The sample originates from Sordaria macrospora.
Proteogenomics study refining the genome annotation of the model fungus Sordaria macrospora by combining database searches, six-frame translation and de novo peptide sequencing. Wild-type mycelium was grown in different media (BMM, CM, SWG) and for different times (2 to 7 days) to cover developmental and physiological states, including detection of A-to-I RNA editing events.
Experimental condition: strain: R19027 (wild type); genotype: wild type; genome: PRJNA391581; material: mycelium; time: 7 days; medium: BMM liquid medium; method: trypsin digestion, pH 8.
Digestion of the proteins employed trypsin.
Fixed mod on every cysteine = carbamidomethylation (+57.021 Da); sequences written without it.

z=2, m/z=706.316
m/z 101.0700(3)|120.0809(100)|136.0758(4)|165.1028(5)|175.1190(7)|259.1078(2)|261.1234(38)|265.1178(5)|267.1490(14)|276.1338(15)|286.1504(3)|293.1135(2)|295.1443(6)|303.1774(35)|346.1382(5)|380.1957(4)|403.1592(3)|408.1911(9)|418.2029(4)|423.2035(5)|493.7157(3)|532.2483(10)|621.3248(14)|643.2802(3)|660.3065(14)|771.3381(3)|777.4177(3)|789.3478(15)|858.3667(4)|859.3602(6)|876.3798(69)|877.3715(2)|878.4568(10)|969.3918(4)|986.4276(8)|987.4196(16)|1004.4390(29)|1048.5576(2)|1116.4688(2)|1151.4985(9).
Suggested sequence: (+42.01)-AFFQSEQNDQR - 0.99
PTMs: acetylation on the N-terminus | Elemental formula: C60H86N18O22 | Calculated mass: 1410.6164 Da | Matched intensity: 88% | Bonds covered: 9 of 10 | Species: Sordaria macrospora | Precursor neutral mass: 1410.617 Da
Peak labels: 101.0700 is Imm-Q, 120.0809 is Imm-F, 175.1190 is y1, 261.1234 is b2, 267.1490 is internal FF-28, 276.1338 is internal FQ, 286.1504 is y2-17, 295.1443 is internal FF, 303.1774 is y2, 380.1957 is a3, 408.1911 is b3, 418.2029 is y3, 423.2035 is internal FFQ, 493.7157 is y8-18^2, 532.2483 is y4, 643.2802 is y5-17, 660.3065 is y5, 771.3381 is y6-18, 789.3478 is y6, 858.3667 is y7-18, 859.3602 is y7-17, 876.3798 is y7, 986.4276 is y8-18, 987.4196 is y8-17, 1004.4390 is y8, 1151.4985 is y9